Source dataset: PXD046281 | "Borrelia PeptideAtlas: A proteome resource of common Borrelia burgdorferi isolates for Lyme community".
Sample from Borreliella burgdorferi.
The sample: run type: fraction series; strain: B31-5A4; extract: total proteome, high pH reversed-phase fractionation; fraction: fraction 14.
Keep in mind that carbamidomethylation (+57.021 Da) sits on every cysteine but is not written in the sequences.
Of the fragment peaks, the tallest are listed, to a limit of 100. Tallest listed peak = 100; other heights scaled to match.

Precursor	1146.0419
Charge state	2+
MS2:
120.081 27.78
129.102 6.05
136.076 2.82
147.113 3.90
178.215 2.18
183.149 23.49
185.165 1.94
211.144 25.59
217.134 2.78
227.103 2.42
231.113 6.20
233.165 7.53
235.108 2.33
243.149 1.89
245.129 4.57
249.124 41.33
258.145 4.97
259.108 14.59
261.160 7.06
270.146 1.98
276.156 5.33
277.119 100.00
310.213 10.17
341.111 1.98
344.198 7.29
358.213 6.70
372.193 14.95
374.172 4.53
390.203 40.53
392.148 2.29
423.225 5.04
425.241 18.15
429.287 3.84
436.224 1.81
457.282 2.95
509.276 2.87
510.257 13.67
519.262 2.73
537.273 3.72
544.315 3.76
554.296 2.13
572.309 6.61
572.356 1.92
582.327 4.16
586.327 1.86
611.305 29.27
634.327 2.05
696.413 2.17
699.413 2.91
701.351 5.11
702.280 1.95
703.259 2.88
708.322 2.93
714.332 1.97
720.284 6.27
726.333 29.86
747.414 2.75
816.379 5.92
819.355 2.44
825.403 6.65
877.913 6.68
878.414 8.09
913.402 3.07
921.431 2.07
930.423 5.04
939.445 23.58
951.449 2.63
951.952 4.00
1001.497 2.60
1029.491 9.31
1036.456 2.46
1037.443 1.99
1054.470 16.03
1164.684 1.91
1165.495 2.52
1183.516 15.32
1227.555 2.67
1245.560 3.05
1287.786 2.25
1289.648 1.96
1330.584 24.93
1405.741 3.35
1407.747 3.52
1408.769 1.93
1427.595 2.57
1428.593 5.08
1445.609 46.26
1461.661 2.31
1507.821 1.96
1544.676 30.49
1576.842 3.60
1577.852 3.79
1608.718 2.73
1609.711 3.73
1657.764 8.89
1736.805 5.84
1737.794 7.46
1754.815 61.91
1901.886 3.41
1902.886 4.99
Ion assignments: 147.113 -> y1 +K, 276.156 -> y2 +E, 423.225 -> y3 +F, 510.257 -> y4 +S, 611.305 -> y5 +T, 726.333 -> y6 +N(+0.98), 825.403 -> y7 +V, 939.445 -> y8 +N, 1054.470 -> y9 +D, 1183.516 -> y10 +E, 1330.584 -> y11 +F, 1445.609 -> y12 +D, 1544.676 -> y13 +V, 1657.764 -> y14 +L, 1754.815 -> y15 +P, 877.913 -> y15++, 1901.886 -> y16 +F, 951.449 -> y16++, 277.119 -> b2 +EF, 390.203 -> b3 +L, 537.273 -> b4 +F, 634.327 -> b5 +P, 747.414 -> b6 +L, 129.102 -> y1-H2O, 258.145 -> y2-H2O, 708.322 -> y6-H2O, 921.431 -> y8-H2O, 1036.456 -> y9-H2O, 1037.443 -> y9-NH3, 1165.495 -> y10-H2O, 1427.595 -> y12-H2O, 1428.593 -> y12-NH3, 1736.805 -> y15-H2O, 1737.794 -> y15-NH3, 259.108 -> b2-H2O, 372.193 -> b3-H2O, 519.262 -> b4-H2O, 249.124 -> a2, 509.276 -> a4, 183.149 -> internal PL-CO, 211.144 -> internal PL, 217.134 -> internal FP-CO, 233.165 -> internal FL-CO, 235.108 -> internal SF, 245.129 -> internal FP, 261.160 -> internal FL, 310.213 -> internal PLV, 358.213 -> internal LFP, 392.148 -> internal DFE, 425.241 -> internal PLVD, 457.282 -> internal FPLV, 572.309 -> internal PLVDF, 701.351 -> internal PLVDFE, 120.081 -> Imm-F, 878.414 -> y15++ M+1, 951.952 -> y16++ M+1, 1902.886 -> y16 M+1
Proposed peptides:
1. EFLFPLVDFEDNVN(+0.98)TSFEK | 0.99
Modifications: deamidation on N14
Formula: C107H151N21O35
Calculated mass: 2290.0681 Da
Error: +0.5 ppm
Share of listed intensity explained: 85%
Backbone bonds with an ion: 17 of 18
Neutral mass: 2290.069 Da